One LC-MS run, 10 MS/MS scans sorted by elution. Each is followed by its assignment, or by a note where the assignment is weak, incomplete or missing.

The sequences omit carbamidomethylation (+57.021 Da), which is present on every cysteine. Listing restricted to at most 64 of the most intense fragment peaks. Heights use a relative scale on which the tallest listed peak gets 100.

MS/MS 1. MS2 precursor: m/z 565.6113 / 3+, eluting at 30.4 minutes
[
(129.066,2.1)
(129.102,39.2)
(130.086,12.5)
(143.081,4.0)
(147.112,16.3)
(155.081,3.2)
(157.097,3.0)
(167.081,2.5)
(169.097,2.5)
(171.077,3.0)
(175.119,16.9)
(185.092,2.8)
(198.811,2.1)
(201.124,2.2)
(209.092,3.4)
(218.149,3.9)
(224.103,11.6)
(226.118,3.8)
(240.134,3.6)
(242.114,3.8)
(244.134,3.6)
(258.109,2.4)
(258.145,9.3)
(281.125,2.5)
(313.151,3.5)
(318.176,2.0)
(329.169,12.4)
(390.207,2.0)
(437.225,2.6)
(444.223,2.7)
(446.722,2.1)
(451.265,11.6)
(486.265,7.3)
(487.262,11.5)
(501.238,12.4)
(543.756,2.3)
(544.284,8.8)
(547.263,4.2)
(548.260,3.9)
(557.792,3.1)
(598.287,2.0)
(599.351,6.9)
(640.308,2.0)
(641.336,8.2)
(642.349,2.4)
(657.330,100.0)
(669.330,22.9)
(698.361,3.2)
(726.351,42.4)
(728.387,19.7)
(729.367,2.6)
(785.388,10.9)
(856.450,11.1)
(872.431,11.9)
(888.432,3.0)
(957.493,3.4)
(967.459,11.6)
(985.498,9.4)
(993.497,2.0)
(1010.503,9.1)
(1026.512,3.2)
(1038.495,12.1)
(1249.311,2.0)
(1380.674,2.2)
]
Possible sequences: no confident match

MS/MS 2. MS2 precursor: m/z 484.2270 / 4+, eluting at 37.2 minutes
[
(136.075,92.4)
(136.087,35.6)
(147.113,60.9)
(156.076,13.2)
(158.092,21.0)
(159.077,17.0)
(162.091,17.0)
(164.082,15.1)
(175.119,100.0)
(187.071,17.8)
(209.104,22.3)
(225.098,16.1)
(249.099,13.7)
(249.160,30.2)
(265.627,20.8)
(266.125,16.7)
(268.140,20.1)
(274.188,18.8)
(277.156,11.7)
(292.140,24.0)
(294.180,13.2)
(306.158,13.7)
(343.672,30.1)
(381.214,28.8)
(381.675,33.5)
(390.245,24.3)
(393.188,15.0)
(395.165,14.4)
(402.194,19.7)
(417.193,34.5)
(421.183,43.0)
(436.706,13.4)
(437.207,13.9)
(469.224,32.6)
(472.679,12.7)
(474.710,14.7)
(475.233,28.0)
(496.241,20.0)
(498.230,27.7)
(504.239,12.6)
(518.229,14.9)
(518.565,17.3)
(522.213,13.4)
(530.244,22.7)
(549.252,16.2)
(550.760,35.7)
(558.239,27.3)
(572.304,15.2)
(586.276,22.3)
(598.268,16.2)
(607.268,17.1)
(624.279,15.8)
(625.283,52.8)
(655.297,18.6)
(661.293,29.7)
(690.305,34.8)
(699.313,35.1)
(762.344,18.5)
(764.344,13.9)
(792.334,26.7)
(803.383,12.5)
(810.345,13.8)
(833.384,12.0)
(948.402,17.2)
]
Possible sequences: none found

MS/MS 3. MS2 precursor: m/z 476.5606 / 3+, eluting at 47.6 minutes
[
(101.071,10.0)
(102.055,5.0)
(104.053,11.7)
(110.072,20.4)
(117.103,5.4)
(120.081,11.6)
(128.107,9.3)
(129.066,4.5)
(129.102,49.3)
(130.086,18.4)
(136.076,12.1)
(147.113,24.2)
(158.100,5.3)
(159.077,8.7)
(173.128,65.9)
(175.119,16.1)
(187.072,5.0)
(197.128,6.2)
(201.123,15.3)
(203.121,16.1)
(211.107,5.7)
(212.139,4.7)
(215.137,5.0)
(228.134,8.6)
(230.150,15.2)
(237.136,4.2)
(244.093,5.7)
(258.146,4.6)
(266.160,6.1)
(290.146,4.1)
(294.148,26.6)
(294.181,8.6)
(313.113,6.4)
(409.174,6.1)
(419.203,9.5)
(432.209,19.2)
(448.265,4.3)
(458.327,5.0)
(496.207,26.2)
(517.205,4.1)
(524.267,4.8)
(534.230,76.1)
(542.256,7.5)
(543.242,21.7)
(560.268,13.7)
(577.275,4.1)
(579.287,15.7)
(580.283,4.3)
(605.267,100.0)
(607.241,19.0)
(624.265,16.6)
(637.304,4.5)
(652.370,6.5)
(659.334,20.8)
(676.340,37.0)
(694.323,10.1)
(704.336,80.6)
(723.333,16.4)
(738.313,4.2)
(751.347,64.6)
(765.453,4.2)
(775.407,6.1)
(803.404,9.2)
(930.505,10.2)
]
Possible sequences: unassigned

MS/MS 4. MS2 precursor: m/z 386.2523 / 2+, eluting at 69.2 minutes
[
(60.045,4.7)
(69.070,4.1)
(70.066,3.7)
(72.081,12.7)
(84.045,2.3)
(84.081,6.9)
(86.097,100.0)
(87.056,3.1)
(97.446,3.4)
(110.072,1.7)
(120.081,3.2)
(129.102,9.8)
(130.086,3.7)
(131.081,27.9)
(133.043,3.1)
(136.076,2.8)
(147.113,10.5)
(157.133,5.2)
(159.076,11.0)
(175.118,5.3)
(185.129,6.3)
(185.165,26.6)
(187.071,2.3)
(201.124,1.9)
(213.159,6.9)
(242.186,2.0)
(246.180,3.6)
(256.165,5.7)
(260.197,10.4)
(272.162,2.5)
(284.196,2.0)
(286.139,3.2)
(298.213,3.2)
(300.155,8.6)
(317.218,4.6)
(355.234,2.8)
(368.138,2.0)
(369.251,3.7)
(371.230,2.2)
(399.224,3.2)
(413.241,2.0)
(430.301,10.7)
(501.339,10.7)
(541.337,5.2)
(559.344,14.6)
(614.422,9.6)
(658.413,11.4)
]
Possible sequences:
- IVEGILK (high)
Modifications: none; Species: Mus musculus
Interpreted peaks: 72.08 -> immonium V | 84.05 -> immonium E-H2O | 84.08 -> immonium K-NH3 | 86.10 -> immonium L/I | 129.10 -> y1-H2O | 130.09 -> y1-NH3 | 147.11 -> y1 | 159.08 -> internal EG-CO | 185.17 -> a2 | 187.07 -> internal EG | 213.16 -> b2 | 242.19 -> y2-H2O | 260.20 -> y2 | 284.20 -> internal GIL | 286.14 -> internal VEG | 300.16 -> internal EGI | 371.23 -> a4 | 399.22 -> b4 | 413.24 -> internal EGIL | 430.30 -> y4 | 541.34 -> y5-H2O | 559.34 -> y5 | 658.41 -> y6

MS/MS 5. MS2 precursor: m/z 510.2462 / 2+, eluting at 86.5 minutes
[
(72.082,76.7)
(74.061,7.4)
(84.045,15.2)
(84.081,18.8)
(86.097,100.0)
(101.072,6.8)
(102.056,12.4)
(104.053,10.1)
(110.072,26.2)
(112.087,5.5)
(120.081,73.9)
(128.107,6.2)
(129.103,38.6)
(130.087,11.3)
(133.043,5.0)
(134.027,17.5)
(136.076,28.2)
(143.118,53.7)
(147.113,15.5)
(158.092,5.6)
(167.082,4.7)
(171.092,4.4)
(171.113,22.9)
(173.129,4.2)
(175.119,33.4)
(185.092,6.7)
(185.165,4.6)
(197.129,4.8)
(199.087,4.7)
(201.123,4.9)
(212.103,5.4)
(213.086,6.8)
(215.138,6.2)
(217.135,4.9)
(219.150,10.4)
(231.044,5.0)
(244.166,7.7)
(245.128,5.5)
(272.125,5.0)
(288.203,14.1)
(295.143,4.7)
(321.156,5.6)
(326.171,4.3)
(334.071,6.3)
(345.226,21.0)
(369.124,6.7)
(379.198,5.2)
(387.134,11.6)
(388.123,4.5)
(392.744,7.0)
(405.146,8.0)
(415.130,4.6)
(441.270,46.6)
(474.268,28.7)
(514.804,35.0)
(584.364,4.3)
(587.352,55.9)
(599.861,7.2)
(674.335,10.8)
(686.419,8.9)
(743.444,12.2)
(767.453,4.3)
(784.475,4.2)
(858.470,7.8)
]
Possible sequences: no reliable match

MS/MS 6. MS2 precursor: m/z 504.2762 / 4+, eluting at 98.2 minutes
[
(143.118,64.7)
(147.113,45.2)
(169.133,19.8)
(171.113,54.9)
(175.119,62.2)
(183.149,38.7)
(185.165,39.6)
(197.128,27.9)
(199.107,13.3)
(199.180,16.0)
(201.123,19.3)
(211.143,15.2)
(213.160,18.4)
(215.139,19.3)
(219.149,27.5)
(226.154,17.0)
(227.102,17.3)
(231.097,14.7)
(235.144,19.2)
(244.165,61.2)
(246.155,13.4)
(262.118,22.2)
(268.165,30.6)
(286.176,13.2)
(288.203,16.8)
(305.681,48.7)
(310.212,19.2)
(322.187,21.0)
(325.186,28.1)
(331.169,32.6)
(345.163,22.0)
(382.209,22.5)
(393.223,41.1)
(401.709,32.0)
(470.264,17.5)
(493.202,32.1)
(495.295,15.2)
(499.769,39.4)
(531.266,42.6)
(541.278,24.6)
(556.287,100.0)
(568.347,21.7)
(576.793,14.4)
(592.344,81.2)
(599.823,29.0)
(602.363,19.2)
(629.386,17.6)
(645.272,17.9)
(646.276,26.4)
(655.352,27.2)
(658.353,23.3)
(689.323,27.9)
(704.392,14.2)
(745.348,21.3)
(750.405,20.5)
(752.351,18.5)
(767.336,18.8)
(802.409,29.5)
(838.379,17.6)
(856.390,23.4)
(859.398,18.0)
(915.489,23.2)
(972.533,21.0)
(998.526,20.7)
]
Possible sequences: no confident match

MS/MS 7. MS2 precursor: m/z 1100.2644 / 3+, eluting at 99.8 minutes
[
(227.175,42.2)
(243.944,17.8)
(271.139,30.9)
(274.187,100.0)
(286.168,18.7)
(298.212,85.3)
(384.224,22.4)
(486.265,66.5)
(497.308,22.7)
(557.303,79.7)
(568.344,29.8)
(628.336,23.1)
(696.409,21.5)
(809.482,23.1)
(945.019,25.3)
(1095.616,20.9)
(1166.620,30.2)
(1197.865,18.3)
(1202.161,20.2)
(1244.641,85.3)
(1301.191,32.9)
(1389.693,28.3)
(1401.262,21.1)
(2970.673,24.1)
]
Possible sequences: no peptide assigned

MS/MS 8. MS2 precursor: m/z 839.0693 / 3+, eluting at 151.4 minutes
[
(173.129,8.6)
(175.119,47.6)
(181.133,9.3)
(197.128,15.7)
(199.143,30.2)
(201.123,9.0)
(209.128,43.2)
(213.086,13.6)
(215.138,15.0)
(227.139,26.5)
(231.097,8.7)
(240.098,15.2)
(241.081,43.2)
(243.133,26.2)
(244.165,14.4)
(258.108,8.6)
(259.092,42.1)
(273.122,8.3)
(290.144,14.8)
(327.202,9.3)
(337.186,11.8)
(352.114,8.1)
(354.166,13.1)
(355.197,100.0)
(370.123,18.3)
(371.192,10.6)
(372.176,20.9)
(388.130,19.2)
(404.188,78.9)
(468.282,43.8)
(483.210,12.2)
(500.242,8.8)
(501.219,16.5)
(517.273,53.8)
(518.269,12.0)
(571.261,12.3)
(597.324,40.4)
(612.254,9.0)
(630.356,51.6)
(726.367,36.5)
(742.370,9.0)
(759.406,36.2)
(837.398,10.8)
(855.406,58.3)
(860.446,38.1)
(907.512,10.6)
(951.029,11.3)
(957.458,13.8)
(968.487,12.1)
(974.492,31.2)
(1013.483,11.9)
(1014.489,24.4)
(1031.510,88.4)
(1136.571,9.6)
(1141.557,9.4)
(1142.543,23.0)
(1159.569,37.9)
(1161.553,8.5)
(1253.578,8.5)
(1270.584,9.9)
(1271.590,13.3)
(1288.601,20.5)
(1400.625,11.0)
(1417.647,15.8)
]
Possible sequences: unassigned

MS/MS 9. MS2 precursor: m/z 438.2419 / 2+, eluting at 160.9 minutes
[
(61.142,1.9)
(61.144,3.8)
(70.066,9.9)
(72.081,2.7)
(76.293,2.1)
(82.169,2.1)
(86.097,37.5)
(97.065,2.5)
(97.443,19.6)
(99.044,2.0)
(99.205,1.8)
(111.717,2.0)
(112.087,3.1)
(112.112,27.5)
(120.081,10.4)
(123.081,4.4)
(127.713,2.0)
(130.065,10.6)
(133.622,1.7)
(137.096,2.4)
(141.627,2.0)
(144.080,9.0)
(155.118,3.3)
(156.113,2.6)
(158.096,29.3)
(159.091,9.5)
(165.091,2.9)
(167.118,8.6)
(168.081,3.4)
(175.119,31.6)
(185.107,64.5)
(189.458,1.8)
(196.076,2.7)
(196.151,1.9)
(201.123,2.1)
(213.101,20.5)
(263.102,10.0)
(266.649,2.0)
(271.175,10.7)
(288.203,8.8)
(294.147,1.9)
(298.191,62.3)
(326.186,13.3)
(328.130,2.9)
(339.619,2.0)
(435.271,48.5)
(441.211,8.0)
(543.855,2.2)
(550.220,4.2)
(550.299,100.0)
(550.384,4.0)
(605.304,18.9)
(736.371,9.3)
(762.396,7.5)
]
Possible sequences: unassigned

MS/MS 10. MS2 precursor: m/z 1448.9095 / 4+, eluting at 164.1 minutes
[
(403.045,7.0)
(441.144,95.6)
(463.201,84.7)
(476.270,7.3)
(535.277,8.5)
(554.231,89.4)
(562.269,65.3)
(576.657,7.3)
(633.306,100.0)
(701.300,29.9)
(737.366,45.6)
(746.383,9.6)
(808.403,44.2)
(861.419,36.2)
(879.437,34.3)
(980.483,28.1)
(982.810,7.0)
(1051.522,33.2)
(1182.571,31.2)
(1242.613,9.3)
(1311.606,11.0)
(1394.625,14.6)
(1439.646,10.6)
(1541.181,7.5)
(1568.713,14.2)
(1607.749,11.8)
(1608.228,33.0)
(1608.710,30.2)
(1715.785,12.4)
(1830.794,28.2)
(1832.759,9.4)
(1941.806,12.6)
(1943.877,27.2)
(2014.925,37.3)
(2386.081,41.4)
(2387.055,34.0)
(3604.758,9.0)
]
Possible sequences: none found

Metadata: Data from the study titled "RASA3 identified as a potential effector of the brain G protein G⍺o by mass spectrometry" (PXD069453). The biological material was derived from Mus musculus. Protease for the digest: trypsin. Note that the data were acquired on Q Exactive Plus with HCD fragmentation.